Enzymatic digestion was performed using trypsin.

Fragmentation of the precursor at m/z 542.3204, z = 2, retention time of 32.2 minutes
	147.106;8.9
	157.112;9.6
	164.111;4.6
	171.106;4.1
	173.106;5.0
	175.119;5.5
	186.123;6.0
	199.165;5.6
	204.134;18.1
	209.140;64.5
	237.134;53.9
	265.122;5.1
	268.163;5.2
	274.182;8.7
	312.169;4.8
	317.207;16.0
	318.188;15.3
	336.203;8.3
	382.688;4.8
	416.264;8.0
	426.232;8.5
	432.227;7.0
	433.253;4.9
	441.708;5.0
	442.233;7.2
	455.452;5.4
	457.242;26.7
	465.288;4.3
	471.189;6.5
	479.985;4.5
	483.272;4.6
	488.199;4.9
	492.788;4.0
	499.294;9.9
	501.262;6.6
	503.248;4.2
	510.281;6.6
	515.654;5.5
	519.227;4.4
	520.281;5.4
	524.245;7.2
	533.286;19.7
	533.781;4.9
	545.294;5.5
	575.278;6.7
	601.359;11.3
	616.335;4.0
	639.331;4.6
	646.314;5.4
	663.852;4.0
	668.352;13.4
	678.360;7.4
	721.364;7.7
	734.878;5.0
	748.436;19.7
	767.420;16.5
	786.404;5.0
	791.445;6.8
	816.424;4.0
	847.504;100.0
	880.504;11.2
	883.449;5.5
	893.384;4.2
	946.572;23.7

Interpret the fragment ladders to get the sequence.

The 2+ precursor ion, m/z 542.3204, has neutral mass 1082.626 Da.

y ladder from the C-terminus, baseline water + proton = 19.018:
y2 204.134: +185.116 = tentatively G + K, order unknown
y ion 748.436: +544.302 = a stretch that the mass alone does not identify
y ion 847.504: +99.068 = V
y ion 946.572: +99.068 = V
From the last y ion to the whole peptide (MH+): 137.06 = H

b ladder from the N-terminus, baseline proton = 1.007:
b2 237.134: +236.127 = tentatively H + V, order unknown
b3 336.203: +99.069 = V
b4 483.272: +147.069 = F
b6 668.352: +185.080 = tentatively A + N, or G + Q, order unknown
b7 767.420: +99.068 = V
b8 880.504: +113.084 = L/I
Last b ion to whole peptide (MH+, less water): 185.12 = tentatively G + K, order unknown

From these steps alone: HVVF<gap 185.080>VL<gap 185.116>. Leu and Ile weigh the same, so both are written L.

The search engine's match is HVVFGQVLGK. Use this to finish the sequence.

Gap 185.080 -> GQ (185.080)
Gap 185.116 -> GK (185.116)
Total: 1082.624 Da calculated, 1082.626 Da from the precursor.

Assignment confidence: 99%
Explained peaks:
204.134  y2
748.436  y7
847.504  y8
946.572  y9
237.134  b2
336.203  b3
483.272  b4
668.352  b6
767.420  b7
880.504  b8
186.123  y2-H2O
209.140  a2
432.227  int VFGQ